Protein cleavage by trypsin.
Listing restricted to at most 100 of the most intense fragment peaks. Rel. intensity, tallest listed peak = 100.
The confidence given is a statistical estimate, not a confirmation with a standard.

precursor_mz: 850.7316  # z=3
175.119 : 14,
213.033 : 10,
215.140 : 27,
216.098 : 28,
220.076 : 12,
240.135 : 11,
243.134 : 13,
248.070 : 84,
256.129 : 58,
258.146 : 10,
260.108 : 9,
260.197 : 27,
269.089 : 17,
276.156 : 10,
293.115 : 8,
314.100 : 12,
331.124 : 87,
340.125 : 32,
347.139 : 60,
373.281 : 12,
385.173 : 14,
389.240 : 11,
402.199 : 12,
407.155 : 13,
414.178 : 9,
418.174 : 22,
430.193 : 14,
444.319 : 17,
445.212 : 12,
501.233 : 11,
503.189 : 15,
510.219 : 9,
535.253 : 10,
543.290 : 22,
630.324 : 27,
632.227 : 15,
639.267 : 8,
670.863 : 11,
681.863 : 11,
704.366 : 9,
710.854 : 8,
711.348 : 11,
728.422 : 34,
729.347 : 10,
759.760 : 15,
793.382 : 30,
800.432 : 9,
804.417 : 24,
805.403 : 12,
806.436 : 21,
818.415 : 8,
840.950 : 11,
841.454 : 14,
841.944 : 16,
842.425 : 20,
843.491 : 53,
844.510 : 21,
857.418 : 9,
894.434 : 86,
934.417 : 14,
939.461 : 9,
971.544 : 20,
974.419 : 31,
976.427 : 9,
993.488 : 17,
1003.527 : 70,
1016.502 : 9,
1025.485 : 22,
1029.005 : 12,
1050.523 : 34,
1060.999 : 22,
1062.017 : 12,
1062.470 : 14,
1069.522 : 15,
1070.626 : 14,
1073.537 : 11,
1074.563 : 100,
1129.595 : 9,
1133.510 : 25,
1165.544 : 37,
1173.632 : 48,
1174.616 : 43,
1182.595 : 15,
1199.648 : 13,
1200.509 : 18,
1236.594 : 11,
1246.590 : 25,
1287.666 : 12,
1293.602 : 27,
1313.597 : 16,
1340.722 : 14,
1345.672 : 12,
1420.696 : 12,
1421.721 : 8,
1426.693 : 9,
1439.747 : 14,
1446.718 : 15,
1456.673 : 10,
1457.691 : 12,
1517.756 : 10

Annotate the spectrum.
934.417 = y(8) | 1062.470 = y(9) +Q | 1133.510 = y(10) +A | 1246.590 = y(11) +L | 1345.672 = y(12) +V | 1446.718 = y(13) +T | 1517.756 = y(14) +A | 939.461 = y(18)^2+ | 1025.485 = y(20)^2+ +GD | 1060.999 = y(21)^2+ +A | 216.098 = b(2) +TN | 331.124 = b(3) +D | 430.193 = b(4) +V | 501.233 = b(5) +A | 1182.595 = y(11)-CH4SO | 993.488 = y(20)-CH4SO^2+ | 1029.005 = y(21)-CH4SO^2+ | 314.100 = b(3)-NH3 | 402.199 = a(4)

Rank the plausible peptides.
1. TNDVAGDGTTTATVLAQAM[Oxidation]VHEGM[Oxidation]K (0.99)

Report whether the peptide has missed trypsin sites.
None.